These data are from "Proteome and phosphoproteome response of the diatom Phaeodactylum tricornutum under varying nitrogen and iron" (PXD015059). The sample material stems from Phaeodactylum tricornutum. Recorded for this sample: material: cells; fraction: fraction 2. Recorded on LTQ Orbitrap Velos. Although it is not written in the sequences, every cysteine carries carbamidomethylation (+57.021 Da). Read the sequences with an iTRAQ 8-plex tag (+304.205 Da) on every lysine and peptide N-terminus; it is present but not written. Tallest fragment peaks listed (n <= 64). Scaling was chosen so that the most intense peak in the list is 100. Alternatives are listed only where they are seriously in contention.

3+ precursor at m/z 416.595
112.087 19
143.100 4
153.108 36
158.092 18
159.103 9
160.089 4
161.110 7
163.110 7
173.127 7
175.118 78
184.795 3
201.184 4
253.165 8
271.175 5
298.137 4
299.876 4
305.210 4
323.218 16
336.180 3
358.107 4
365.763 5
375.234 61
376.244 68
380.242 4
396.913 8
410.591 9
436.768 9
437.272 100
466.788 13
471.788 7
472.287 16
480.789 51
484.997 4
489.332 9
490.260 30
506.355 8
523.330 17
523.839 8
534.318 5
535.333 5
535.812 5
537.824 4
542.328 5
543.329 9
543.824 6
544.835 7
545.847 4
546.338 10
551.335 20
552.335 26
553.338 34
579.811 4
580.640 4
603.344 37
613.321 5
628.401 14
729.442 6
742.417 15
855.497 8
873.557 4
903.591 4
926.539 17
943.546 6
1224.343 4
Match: ALRLDSIR (99%)
Mods: only the fixed ones
Elemental formula: C47[13C]7H98N17[15N]O15
Matched intensity: 60%
Bond coverage: 7 of 7
Peak identities:
112.087 19 imm R-17
143.100 4 none
153.108 36 none
158.092 18 y1-17
159.103 9 none
160.089 4 none
161.110 7 none
163.110 7 none
173.127 7 none
175.118 78 y1
184.795 3 none
201.184 4 none
253.165 8 none
271.175 5 y2-17
298.137 4 none
299.876 4 none
305.210 4 whole tag
323.218 16 b3^2
336.180 3 none
358.107 4 none
365.763 5 none
375.234 61 y3
376.244 68 b1
380.242 4 none
396.913 8 none
410.591 9 prec-18^3
436.768 9 y7^2
437.272 100 b5^2
466.788 13 none
471.788 7 b6-18^2
472.287 16 none
480.789 51 b6^2
484.997 4 none
489.332 9 b2
490.260 30 y4
506.355 8 none
523.330 17 none
523.839 8 none
534.318 5 none
535.333 5 none
535.812 5 none
537.824 4 none
542.328 5 none
543.329 9 none
543.824 6 none
544.835 7 none
545.847 4 none
546.338 10 none
551.335 20 none
552.335 26 none
553.338 34 none
579.811 4 none
580.640 4 none
603.344 37 y5
613.321 5 none
628.401 14 b3-17
729.442 6 none
742.417 15 y6-17
855.497 8 y7-17
873.557 4 none
903.591 4 none
926.539 17 none
943.546 6 b6-17
1224.343 4 none